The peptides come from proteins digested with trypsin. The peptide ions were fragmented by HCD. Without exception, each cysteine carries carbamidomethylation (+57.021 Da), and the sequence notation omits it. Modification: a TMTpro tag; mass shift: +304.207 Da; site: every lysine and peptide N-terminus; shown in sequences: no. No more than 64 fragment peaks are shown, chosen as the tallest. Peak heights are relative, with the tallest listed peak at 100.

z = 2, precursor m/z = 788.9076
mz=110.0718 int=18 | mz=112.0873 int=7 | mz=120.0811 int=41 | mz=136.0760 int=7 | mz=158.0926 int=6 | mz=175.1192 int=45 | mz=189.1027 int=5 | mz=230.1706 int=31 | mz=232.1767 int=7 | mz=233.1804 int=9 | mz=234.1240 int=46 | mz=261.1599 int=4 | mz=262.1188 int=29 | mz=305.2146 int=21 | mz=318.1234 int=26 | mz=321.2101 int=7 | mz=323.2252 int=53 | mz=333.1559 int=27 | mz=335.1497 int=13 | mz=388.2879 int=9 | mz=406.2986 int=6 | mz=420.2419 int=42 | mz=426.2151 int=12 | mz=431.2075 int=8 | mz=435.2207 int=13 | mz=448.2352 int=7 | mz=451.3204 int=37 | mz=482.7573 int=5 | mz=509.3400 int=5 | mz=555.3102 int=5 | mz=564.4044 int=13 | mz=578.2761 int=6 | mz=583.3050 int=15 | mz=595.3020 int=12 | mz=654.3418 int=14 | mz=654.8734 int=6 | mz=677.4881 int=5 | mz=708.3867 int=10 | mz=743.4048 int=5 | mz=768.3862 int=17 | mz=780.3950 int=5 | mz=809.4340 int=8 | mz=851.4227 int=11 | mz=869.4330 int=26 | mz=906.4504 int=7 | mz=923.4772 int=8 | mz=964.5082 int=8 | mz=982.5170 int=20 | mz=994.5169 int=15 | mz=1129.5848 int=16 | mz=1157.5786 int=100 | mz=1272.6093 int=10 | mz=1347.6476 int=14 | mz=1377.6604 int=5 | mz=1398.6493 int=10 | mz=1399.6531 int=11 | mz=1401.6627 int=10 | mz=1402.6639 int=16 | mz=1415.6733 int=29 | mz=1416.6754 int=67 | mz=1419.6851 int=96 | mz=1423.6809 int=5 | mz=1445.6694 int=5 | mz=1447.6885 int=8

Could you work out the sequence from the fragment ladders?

The precursor ion at m/z 788.9076 carries charge 2+, so its neutral mass is 1575.801 Da.

y series, C-terminal end first, starting from the mass of water plus a proton (19.018):
y1 175.1192: +156.1014 = R
y2 335.1497: +160.0305 = C(+57.02)
y3 448.2352: +113.0855 = L/I
y4 595.3020: +147.0668 = F
y5 708.3867: +113.0847 = L/I
y6 809.4340: +101.0473 = T
y7 923.4772: +114.0432 = N
y8 994.5169: +71.0397 = A
y9 1157.5786: +163.0617 = Y
Gap from the last y ion to MH+: 419.23 = D with the terminal +304.21

b ladder as read from the N-terminus, with a proton (1.007) as the base:
b1 420.2419: +419.2346 = D with the terminal +304.21
b2 583.3050: +163.0631 = Y
b3 654.3418: +71.0368 = A
b4 768.3862: +114.0444 = N
b5 869.4330: +101.0468 = T
b6 982.5170: +113.0840 = L/I
b7 1129.5848: +147.0678 = F
Step from the final b ion to the whole peptide (MH+ - H2O): 429.21 = an unresolved gap

The matched peptide reads DYANTLFICR and has a calculated mass of 1575.804 Da. The masses do not tell L from I, so that choice is not read from the ladders.

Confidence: 0.99
Assigned peaks: y9 (1157.5786); y1 (175.1192); b1 (420.2419); immonium F (120.0811); b5 (869.4330); y2-NH3 (318.1234); tag ion (305.2146); b6 (982.5170); b4 (768.3862); b7 (1129.5848); b2 (583.3050); y8 (994.5169); b3 (654.3418); y2 (335.1497); y4 (595.3020); b5-H2O (851.4227); y5 (708.3867); y7 (923.4772); y3-NH3 (431.2075); y6 (809.4340); b6-H2O (964.5082); y3 (448.2352); immonium R-NH3 (112.0873); immonium Y (136.0760); y7-NH3 (906.4504); y1-NH3 (158.0926); y4-NH3 (578.2761); p-NH3 2+ (780.3950); a2 (555.3102); int. LF (261.1599)